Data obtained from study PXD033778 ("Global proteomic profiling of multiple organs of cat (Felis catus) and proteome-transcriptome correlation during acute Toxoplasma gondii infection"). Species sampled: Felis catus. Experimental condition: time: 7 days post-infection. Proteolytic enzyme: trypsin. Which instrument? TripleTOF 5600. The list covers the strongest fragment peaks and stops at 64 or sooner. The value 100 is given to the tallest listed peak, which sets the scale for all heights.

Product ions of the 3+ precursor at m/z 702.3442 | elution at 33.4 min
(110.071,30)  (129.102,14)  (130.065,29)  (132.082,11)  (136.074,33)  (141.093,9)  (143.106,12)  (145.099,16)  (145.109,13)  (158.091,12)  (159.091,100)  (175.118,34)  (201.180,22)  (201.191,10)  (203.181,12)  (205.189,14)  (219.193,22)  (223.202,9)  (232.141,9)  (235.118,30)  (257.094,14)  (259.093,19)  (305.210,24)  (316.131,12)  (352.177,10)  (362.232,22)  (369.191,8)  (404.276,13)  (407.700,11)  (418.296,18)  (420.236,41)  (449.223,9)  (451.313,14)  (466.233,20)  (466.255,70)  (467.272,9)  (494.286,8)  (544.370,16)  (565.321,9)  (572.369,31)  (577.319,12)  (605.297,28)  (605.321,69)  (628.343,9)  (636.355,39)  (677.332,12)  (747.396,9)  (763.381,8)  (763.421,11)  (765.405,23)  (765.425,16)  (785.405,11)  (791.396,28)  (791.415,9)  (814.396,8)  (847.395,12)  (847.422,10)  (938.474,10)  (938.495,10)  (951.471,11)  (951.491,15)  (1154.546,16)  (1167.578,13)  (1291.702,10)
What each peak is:
* 175.118 = y1
* 232.141 = y2
* 466.255 = y4
* 565.321 = y5
* 636.355 = y6
* 765.405 = y7
* 951.471 = y8
* 420.236 = b1
* 605.321 = b3
* 791.396 = b4
* 938.474 = b5
* 1154.546 = b7
* 158.091 = y1-NH3
* 352.177 = y3-NH3
* 449.223 = y4-NH3
* 747.396 = y7-H2O
* 577.319 = a3
* 235.118 = internal PH
* 316.131 = internal EW
* 110.071 = immonium H
* 159.091 = immonium W
Proposed peptide: (itraq8)-DGQWFSEWEAVPHGR [confident]
Explained intensity: 48% | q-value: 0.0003 | Protein: tRNA (cytosine(34)-C(5))-methyltransferase (KARS1, A0ABI7Y5W9) | Residues whose order the peaks leave open: G2-Q3, S6-E7, P12-H13